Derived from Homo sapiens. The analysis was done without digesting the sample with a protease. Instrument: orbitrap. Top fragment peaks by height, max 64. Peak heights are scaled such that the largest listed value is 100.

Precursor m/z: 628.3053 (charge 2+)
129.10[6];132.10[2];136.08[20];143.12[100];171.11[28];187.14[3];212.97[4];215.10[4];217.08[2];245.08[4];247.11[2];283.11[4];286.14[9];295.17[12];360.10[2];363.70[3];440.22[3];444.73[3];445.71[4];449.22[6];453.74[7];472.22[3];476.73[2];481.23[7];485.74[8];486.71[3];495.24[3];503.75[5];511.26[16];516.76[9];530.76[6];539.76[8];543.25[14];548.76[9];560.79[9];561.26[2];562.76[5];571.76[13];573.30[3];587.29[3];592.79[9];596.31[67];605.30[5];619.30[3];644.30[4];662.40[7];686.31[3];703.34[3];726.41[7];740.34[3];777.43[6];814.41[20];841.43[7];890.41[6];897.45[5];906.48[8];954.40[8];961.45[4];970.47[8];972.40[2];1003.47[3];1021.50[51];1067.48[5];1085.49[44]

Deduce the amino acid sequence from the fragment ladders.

Precursor at m/z 628.3053 and 2+, hence neutral mass 1254.596 Da.

y ladder, read from the C-terminal end, beginning with water plus a proton (19.018):
y1 132.10: +113.08 = L/I
y2 295.17: +163.07 = Y
y(n) 726.41: +431.24 = a stretch that the mass alone does not identify
y(n) 841.43: +115.02 = D
y(n) 970.47: +129.04 = E
y(n) 1085.49: +115.02 = D
MH+ minus the last y ion: 170.11 = maybe A + V, or G + L/I; order not shown

Take a proton (1.007) as the start and read the b series from the N-terminus:
b2 171.11: +170.10 = maybe A + V, or G + L/I; order not shown
b3 286.14: +115.03 = D
b(n) 686.31: +400.17 = a stretch that the mass alone does not identify
b(n) 814.41: +128.10 = K
b(n) 961.45: +147.04 = M(+15.99)
Interval from the last b ion to the full peptide (MH+ less H2O): 276.14 = maybe L/I + Y; order not shown

Joining the ladders at b 686.31 and y 726.41: 156.11 = R

Sequence with mass gaps: {170.10}DEDRKM(ox)YL. Mass does not tell L from I, so L stands for either.

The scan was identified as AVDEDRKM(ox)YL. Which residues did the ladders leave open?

AV accounts for the 170.10 gap (calc. 170.106).
The whole peptide comes to 1254.591 Da, against 1254.596 measured.

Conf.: 99%
Assigned peaks:
  132.10 y1
  295.17 y2
  726.41 y5
  363.70 y5^2+
  841.43 y6
  970.47 y7
  485.74 y7^2+
  1085.49 y8
  543.25 y8^2+
  592.79 y9^2+
  171.11 b2
  286.14 b3
  686.31 b6
  814.41 b7
  961.45 b8
  481.23 b8^2+
  562.76 b9^2+
  662.40 y5-CH4SO
  777.43 y6-CH4SO
  906.48 y7-CH4SO
  453.74 y7-CH4SO^2+
  476.73 y7-H2O^2+
  1021.50 y8-CH4SO
  1067.48 y8-H2O
  511.26 y8-CH4SO^2+
  560.79 y9-CH4SO^2+
  897.45 b8-CH4SO
  472.22 b8-H2O^2+
  143.12 a2
  596.31 precursor-CH4SO^2+
  619.30 precursor-H2O^2+
  215.10 int VD
  217.08 int DE-CO
  245.08 int DE
  360.10 int DED
  136.08 imm Y